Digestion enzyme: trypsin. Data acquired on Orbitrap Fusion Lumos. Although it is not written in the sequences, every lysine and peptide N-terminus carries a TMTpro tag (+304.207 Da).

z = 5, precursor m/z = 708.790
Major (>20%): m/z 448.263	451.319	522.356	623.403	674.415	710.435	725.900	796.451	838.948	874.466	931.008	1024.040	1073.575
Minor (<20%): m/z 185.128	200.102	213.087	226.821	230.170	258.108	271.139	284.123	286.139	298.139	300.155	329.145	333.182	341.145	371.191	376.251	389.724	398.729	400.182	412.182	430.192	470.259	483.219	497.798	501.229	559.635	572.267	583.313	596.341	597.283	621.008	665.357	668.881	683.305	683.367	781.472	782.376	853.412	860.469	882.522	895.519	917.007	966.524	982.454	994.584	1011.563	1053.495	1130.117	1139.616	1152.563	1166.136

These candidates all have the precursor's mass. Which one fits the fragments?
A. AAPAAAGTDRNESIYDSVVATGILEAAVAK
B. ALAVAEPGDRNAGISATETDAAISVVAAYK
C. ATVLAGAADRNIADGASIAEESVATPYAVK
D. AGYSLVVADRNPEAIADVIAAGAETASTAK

The peptide is AGYSLVVADRNPEAIADVIAAGAETASTAK (D). Ion matches (b and y): 4 for A, 2 for B, 2 for C and 23 for D.

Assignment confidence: very strong, 99%
Peak annotations:
m/z 874.47: b14(2+)
m/z 1024.04: b17(2+)
m/z 451.32: y1
m/z 522.36: y2
m/z 838.95: b13(2+)
m/z 710.44: y4
m/z 796.45: b5
m/z 725.90: b11(2+)
m/z 1073.58: b18(2+)
m/z 931.01: b15(2+)
m/z 623.40: y3
m/z 683.37: b4
m/z 781.47: y5
m/z 895.52: b6
m/z 665.36: b4-18
m/z 882.52: y6
m/z 966.52: b16(2+)
m/z 668.88: b10(2+)
m/z 412.18: int(NPEA)
m/z 300.16: int(IAD)
m/z 1011.56: y7
m/z 200.10: int(AAG)
m/z 596.34: b3
m/z 271.14: int(AAGA)
m/z 185.13: int(AI)
m/z 329.15: int(AGAE)
m/z 371.19: int(AIAD)
m/z 286.14: int(VAD)
m/z 341.15: int(NPE)
m/z 376.25: b1
m/z 597.28: int(PEAIAD)
m/z 298.14: int(PEA)
m/z 258.11: int(GAE)
m/z 1130.12: b19(2+)
m/z 1139.62: y9
m/z 994.58: b7